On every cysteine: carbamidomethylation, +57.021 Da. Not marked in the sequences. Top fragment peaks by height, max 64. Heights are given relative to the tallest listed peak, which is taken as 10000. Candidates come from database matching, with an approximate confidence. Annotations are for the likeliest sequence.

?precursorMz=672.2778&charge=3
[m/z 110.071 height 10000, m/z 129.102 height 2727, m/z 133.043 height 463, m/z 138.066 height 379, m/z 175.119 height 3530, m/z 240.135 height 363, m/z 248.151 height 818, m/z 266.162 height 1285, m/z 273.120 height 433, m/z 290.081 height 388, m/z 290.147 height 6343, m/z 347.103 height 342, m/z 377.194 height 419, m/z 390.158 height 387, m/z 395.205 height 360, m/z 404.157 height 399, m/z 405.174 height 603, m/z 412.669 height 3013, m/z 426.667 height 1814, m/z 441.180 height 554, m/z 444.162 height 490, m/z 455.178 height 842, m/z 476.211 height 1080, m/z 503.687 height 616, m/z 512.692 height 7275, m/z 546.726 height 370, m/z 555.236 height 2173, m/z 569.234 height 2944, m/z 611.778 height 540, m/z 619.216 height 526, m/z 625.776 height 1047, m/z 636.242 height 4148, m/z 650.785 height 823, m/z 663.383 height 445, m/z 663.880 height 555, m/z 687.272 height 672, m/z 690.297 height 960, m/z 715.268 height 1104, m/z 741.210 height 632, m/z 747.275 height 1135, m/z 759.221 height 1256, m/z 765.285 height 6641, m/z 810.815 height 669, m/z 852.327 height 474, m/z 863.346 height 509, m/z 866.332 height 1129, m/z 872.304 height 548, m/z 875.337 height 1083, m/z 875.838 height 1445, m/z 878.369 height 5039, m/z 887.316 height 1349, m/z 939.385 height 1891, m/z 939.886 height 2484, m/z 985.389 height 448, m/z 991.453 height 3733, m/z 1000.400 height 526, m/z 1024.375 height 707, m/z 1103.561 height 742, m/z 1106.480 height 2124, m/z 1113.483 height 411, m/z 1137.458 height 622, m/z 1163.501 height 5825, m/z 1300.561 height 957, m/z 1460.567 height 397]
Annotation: 110.07 immonium H, 133.04 immonium C(cam), 175.12 y1, 248.15 b2-H2O, 266.16 b2, 273.12 y2-NH3, 290.08 EC internal, 290.15 y2, 347.10 CAD internal, 377.19 b3-H2O, 395.21 b3, 405.17 y3, 426.67 b6²⁺, 455.18 b7²⁺, 476.21 y4, 503.69 b8-H2O²⁺, 512.69 b8²⁺, 555.24 b4, 569.23 b9²⁺, 619.22 y5-NH3, 625.78 b10²⁺, 636.24 y5, 650.79 y11²⁺, 687.27 a5, 690.30 b11²⁺, 715.27 b5, 747.28 y6-H2O, 765.29 y6, 810.82 y13²⁺, 852.33 b6, 863.35 b14²⁺, 866.33 y14-H2O²⁺, 875.34 y14²⁺, 875.84 y14²⁺+i, 878.37 y7, 939.39 y15²⁺, 939.89 y15²⁺+i, 991.45 y8, 1024.38 b8, 1106.48 y9, 1137.46 b9, 1163.50 y10, 1300.56 y11
Likeliest peptide: HKECCHGDLLECADDR - 99%
Chemical formula: C78H123N27O30S3
Monoisotopic mass: 2013.8091 Da
Precursor error: +1.2 ppm
Intensity explained: 84%
Observed mass: 2013.812 Da
Stretches of unproven order: none

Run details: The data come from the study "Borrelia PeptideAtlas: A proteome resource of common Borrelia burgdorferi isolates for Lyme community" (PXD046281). The sample analysed here came from Borreliella burgdorferi. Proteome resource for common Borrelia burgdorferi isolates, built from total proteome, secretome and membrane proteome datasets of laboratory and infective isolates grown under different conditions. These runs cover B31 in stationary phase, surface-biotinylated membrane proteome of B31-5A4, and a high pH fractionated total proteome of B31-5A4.